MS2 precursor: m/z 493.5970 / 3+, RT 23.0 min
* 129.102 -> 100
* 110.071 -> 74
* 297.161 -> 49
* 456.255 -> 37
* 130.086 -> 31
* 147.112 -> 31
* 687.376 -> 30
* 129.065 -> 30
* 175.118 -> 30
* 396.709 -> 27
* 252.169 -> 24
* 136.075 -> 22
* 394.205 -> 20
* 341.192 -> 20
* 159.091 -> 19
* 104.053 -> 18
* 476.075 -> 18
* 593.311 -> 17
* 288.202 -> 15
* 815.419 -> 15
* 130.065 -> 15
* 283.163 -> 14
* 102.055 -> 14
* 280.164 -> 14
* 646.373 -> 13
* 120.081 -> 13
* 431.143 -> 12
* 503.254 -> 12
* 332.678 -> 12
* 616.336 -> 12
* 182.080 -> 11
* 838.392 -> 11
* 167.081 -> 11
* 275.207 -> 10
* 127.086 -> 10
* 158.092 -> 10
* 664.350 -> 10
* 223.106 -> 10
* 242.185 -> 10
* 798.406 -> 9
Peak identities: 175.118 (y1), 503.254 (y4), 616.336 (y5), 687.376 (y6), 456.255 (b4), 593.311 (b5), 297.161 (b5(2+)), 664.350 (b6), 332.678 (b6(2+)), 396.709 (b7(2+)), 158.092 (y1-NH3), 798.406 (y7-NH3), 127.086 (b2-NH3(2+)), 102.055 (immonium E), 110.071 (immonium H)
Possible identities:
1. RLGEHAQALEQAR (0.99)
Chemical formula: C61H103N23O20
Calculated monoisotopic mass: 1477.7750 Da
Mass error: -3.9 ppm
Share of listed intensity explained: 41%
Protein match: YkgJ family cysteine cluster protein (NITMOv2_4417, A0A0K2GJI4)
Species: Nitrospira moscoviensis

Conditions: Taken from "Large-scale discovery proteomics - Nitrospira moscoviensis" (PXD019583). The sample is from Nitrospira moscoviensis. Digest: trypsin. The mass spectrometer used for acquisition was Q Exactive.